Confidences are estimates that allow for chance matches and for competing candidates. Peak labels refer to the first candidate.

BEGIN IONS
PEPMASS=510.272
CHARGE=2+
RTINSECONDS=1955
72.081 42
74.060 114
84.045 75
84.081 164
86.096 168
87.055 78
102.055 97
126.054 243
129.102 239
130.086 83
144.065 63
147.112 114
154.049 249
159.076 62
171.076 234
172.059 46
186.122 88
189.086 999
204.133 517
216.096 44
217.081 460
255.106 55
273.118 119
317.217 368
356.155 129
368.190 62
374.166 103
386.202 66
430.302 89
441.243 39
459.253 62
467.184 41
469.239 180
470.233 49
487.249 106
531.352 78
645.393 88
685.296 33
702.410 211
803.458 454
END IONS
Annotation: imm(T) 74.060 | imm(E-H2O) 84.045 | imm(K-NH3) 84.081 | imm(L/I) 86.096 | imm(N) 87.055 | imm(E) 102.055 | y1-H2O 129.102 | y1-NH3 130.086 | y1 147.112 | internal TG 159.076 | y2-H2O 186.122 | a2 189.086 | y2 204.133 | internal NT 216.096 | b2 217.081 | internal TGN-H2O 255.106 | internal TGN 273.118 | y3 317.217 | internal TGNT 374.166 | internal GNTL 386.202 | y4 430.302 | y5 531.352 | y6 645.393 | y7 702.410 | y8 803.458
Proposed peptide: SETGNTLLGK
Estimated confidence: low, 50%
Alternatives: SETGNTILGK (low, 50%)
I/L variants: identical fragment masses.

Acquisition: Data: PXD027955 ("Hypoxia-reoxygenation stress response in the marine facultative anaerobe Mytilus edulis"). Biological source: Mytilus edulis. Conditions of this sample: material: digestive gland mitochondria; extract: phosphoprotein enrichment; treatment: normoxic control. The proteins underwent trypsin digestion. MS/MS acquired on Q Exactive.